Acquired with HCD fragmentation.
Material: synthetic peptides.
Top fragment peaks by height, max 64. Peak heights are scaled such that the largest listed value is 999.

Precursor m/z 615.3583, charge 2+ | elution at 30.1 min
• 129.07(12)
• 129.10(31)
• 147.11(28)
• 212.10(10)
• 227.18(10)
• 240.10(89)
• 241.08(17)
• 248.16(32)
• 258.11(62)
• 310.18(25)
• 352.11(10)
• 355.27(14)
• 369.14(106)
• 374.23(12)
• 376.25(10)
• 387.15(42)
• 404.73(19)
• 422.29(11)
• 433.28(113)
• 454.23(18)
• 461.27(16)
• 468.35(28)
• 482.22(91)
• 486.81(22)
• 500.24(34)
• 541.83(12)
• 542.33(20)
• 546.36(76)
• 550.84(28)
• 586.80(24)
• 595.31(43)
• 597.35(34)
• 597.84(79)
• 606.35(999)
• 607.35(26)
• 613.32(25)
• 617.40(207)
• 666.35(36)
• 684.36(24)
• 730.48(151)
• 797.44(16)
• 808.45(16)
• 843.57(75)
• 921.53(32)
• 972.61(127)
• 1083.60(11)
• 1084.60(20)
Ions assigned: 606.35 -> p-18^2+; 617.40 -> y6; 730.48 -> y7; 972.61 -> y9; 433.28 -> y4; 369.14 -> b3-18; 482.22 -> b4-18; 240.10 -> b2-18; 546.36 -> y5; 843.57 -> y8; 258.11 -> b2; 595.31 -> b5-18; 387.15 -> b3; 666.35 -> b6-18; 500.24 -> b4; 248.16 -> y2; 129.10 -> y1-18; 147.11 -> y1; 550.84 -> y10^2+; 613.32 -> b5; 684.36 -> b6; 486.81 -> y9^2+; 542.33 -> y10-17^2+; 241.08 -> b2-17; 797.44 -> b7; 541.83 -> y10-18^2+; 1083.60 -> b10; 422.29 -> y8^2+; 227.18 -> int(LL); 376.25 -> y3
Plausible peptides:
  EQELLAIGKTK (confidence 0.99)
Modifications: none
Explained intensity: 87%
Observed mass: 1228.702 Da
Order taken from the database: none